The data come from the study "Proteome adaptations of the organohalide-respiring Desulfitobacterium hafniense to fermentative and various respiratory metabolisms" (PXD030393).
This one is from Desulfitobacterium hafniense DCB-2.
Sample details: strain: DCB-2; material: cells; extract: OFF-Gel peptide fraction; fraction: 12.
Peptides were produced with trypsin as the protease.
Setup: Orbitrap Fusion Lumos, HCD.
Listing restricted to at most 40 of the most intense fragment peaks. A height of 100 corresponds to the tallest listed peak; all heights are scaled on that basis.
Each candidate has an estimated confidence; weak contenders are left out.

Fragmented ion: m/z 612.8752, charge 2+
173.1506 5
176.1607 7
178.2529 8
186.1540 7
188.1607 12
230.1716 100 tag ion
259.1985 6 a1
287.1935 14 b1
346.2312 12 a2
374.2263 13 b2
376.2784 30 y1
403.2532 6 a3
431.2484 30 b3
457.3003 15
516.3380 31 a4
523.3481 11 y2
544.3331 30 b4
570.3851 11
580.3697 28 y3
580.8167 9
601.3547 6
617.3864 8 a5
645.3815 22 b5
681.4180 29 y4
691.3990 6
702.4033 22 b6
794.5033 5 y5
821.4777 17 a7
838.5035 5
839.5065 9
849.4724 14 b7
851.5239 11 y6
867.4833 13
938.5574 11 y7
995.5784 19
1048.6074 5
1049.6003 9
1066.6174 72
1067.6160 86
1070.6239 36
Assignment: [TMT6plex]-GSGLTGFK[TMT6plex] 0.99
Monoisotopic mass: 1223.7280 Da
Bond coverage: 7 of 7
Residues the ladder does not order: none